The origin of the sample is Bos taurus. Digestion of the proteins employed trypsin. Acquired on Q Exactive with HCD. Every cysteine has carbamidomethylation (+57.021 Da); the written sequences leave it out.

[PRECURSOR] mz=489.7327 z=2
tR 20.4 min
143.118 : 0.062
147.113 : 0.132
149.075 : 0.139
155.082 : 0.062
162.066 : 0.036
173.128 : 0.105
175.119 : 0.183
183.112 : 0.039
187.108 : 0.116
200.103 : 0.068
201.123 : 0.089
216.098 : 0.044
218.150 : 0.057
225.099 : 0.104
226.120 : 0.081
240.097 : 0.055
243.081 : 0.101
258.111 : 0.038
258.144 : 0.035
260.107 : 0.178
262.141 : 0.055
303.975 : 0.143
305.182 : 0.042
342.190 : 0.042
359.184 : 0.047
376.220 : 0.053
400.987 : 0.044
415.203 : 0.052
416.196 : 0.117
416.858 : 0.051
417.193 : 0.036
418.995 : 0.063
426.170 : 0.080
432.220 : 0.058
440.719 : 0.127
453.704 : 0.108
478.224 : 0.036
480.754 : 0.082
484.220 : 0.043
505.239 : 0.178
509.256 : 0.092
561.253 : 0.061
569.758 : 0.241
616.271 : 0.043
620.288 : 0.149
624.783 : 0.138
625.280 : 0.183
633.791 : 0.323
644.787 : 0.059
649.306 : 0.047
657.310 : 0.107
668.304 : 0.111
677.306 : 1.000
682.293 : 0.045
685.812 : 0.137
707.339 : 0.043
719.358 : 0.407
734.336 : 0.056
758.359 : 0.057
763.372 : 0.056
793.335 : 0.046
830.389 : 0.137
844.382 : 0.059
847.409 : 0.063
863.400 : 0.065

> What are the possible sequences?
* MQVDEASAK | 0.99

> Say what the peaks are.
719.36 = y_7 | 260.11 = b_2 | 620.29 = y_6 | 830.39 = y_8-NH3 | 147.11 = y_1 | 243.08 = b_2-NH3 | 201.12 = y_2-NH3 | 847.41 = y_8 | 218.15 = y_2 | 376.22 = y_4 | 415.20 = y_8-H2O 2+ | 305.18 = y_3